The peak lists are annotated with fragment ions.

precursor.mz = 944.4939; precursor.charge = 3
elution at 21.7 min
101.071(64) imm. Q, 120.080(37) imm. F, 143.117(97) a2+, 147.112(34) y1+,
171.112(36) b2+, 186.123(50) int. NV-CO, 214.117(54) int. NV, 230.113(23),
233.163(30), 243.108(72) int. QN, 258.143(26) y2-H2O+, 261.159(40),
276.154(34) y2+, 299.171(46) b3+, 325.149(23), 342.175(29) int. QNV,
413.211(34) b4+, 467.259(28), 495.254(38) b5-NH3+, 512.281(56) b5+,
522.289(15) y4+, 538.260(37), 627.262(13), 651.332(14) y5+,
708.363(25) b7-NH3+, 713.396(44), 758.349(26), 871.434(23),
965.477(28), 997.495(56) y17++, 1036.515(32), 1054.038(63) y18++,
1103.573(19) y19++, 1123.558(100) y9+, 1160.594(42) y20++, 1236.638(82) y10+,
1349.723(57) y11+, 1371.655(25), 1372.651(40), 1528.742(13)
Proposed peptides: {"GIQNVNVLSEDEALLLSAKE[+57.0215]EFVEK": "tentative", "GIQNVNVLSEDEALLLSAK[+57.0215]EEFVEK": "doubtful"}
The site of the modification is ambiguous.
Measured neutral mass: 2830.460 Da

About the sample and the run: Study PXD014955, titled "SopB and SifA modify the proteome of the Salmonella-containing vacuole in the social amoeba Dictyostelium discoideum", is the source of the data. Species listed for the study: Dictyostelium discoideum and Salmonella enterica subsp. enterica serovar Typhimurium str. 14028S. Experimental condition: fraction: gel slice 3. Protease used: trypsin. Instrument and fragmentation method: Q Exactive, HCD.